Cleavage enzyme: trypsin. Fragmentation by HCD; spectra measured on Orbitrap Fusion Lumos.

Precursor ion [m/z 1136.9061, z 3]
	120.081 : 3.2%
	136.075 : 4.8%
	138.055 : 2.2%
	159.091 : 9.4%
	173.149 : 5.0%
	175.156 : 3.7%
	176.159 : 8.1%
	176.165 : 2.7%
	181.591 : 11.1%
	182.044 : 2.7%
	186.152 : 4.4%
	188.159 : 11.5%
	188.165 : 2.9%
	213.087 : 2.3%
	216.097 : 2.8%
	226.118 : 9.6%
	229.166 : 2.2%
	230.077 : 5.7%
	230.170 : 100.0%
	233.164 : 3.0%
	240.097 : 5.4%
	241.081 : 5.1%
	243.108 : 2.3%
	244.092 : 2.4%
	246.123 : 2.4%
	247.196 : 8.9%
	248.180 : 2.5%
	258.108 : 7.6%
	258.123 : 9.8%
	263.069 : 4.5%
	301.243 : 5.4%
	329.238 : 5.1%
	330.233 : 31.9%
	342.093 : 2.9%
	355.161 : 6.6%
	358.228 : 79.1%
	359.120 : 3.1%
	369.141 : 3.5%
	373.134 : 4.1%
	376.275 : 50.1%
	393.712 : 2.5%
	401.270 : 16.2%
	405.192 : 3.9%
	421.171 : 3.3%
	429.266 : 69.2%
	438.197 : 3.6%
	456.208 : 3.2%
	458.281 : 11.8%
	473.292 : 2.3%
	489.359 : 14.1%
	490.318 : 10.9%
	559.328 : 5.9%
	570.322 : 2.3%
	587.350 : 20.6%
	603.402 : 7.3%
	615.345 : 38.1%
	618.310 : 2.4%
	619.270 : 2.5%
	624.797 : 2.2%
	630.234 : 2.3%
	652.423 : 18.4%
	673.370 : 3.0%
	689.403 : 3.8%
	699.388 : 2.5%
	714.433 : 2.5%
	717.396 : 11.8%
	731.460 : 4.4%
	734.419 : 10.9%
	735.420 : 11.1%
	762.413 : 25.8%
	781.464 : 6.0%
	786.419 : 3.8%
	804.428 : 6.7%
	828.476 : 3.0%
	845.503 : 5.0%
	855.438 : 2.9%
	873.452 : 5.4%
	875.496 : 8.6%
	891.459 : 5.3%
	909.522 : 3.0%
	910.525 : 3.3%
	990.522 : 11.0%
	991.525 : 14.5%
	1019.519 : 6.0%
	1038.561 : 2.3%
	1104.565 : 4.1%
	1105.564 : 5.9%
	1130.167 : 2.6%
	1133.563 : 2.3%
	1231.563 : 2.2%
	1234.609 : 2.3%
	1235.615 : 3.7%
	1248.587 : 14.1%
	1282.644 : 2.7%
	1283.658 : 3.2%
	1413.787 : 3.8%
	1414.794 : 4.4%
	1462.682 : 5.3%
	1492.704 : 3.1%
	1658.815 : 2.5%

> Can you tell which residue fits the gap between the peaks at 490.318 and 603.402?
The spacing of 113.084 matches leucine or isoleucine (L/I), whose residue mass is 113.084.

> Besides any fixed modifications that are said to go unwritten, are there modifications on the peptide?
Yes, the following: a TMT 6/10/11-plex tag on the N-terminus, oxidation on M13 and a TMT 6/10/11-plex tag on K26.

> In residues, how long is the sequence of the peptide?
26 residues long.

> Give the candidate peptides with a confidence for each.
[TMT6plex]-VETGTSSQNDVDM[Oxidation]SWIPQETLNQINK[TMT6plex], 99%

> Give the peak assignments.
whole tag at 230.170 | y1 at 376.275 | a8 at 991.525 | b10 at 1248.587 | b5 at 717.396 | b2 at 458.281 | y2 at 490.318 | imm(W) at 159.091 | y3 at 603.402 | b6 at 804.428 | internal-PQE at 355.161 | b8 at 1019.519 | b3 at 559.328 | a9 at 1105.564 | b7-18 at 873.452 | a1 at 301.243 | b7 at 891.459 | b12 at 1462.682 | b1 at 329.238 | y5 at 845.503 | y10 isotope at 1414.794 | y4 at 731.460 | y10 at 1413.787 | b6-18 at 786.419 | a5 at 689.403 | internal-PQET at 456.208 | y5-17 at 828.476 | b5-18 at 699.388 | y4-17 at 714.433 | b9 at 1133.563 | y2-17 at 473.292 | b10-17 at 1231.563
Probably co-isolated: [TMT6plex]-QAWFIDNEEQEYIK[TMT6plex]/2 at m/z 1136.09, with b2 at 429.266 | y2 at 489.359 | b3 at 615.345 | y3 at 652.423 | b4 at 762.413 | y4 at 781.464 | b5 at 875.496 | y5 at 909.522 | b6 at 990.522 | y6 at 1038.561 | b7 at 1104.565